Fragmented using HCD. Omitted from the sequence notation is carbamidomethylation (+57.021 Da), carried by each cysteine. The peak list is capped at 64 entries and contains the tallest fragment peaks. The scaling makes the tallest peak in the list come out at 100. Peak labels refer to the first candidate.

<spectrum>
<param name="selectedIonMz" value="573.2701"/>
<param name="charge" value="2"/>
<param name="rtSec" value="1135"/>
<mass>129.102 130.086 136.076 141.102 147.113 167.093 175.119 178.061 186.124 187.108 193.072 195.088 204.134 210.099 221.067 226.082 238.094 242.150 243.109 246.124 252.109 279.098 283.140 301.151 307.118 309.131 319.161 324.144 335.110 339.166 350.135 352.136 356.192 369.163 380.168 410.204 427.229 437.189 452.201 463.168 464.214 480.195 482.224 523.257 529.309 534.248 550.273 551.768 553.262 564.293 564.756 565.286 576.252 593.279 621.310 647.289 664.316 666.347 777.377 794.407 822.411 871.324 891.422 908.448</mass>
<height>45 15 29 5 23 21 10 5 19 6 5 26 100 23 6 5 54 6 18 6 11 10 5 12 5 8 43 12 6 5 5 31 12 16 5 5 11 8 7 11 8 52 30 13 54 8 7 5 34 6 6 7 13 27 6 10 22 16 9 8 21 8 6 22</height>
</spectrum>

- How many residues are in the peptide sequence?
  10 residues.

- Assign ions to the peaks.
  147.113 y1
204.134 y2
319.161 y3
482.224 y4
553.262 y5
666.347 y6
794.407 y7
908.448 y8
523.257 y9^2
238.094 b2
352.136 b3
480.195 b4
593.279 b5
664.316 b6
129.102 y1-18
130.086 y1-17
186.124 y2-18
187.108 y2-17
301.151 y3-18
464.214 y4-18
777.377 y7-17
891.422 y8-17
335.110 b3-17
463.168 b4-17
576.252 b5-17
647.289 b6-17
210.099 a2
324.144 a3
452.201 a4
565.286 a5
564.756 prec-17^2
242.150 int(QL)
243.109 int(NQ)
252.109 int(HN)
279.098 int(YD)
350.135 int(AYD)
356.192 int(NQL)
380.168 int(HNQ)
427.229 int(NQLA)
136.076 immonium Y

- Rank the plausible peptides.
  1) (+43.01)-GHNQLAYDGK: almost certain

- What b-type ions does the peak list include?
  b2, b3, b4, b5 and b6.

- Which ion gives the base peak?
  The identity of the m/z 204.134 peak is y2: the last 2 residues (GK), charge 1+.

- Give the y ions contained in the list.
  y1, y2, y3, y4, y5, y6, y7, y8 and y9.